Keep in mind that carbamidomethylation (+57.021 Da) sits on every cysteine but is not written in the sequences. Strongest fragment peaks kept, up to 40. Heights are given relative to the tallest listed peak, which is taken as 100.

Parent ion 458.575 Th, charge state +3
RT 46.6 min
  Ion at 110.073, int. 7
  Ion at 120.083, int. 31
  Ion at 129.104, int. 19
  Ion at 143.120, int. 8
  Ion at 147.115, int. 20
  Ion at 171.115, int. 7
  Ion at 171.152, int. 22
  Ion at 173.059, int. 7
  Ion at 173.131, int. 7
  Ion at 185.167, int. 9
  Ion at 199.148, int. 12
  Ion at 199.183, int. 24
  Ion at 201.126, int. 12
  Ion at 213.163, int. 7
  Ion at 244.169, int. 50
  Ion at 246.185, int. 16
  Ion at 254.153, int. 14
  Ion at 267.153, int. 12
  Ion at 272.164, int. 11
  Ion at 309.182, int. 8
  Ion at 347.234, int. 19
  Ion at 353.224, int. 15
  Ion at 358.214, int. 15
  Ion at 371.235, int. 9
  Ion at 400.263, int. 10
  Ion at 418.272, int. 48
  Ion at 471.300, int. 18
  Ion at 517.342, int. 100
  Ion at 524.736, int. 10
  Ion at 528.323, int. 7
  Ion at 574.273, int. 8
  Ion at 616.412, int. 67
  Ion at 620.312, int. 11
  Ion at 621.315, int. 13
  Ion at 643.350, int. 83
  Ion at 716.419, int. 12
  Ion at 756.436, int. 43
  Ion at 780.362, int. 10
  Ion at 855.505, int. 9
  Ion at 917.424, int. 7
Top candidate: LIVMHDDFIDR (0.90)
Calculated mass: 1372.6809 Da
Intensity explained: 12%
Interpreted peaks: 780.362 y6, 917.424 y7, 524.736 y8²⁺, 574.273 y9²⁺, 199.183 a2, 110.073 Imm-H, 120.083 Imm-F

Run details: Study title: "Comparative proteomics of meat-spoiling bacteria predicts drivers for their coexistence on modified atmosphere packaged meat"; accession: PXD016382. Sample details: material: bacterial cells; medium: meat simulation medium; time: exponential growth phase. enzyme=trypsin. Spectra from Q Exactive HF-X, fragmentation method HCD.